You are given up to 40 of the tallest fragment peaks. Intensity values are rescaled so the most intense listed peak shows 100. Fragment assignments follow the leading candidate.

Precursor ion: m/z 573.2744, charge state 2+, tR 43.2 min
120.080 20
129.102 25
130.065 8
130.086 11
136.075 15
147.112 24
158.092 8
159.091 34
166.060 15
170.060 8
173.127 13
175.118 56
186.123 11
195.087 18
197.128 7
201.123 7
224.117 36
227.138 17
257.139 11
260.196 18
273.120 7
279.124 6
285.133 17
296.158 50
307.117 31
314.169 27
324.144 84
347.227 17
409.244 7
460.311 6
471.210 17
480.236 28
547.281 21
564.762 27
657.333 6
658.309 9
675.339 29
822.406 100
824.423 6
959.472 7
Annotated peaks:
ion	m/z
y1 +R	175.118
y5	547.281
y6 +Q	675.339
y7 +F	822.406
y8 +H	959.472
y8^2	480.236
b2 +WH	324.144
b3 +F	471.210
y1-NH3	158.092
y2-NH3	273.120
y6-H2O	657.333
y6-NH3	658.309
precursor-NH3^2	564.762
int. SL-CO	173.127
int. SL	201.123
int. HF-CO	257.139
int. HF	285.133
F immonium	120.080
W immonium	159.091
Leading candidate: WHFQGSLDR
Certainty: 99%
Intensity explained: 58% | Measured neutral mass: 1144.534 Da | Stretches of unproven order: G5-D8

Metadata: The biological source of the sample is Mus musculus. Conditions of this sample: material: male germ cells; fraction: fraction 3. The digest was prepared with trypsin. Spectra from Q Exactive HF, fragmentation method HCD.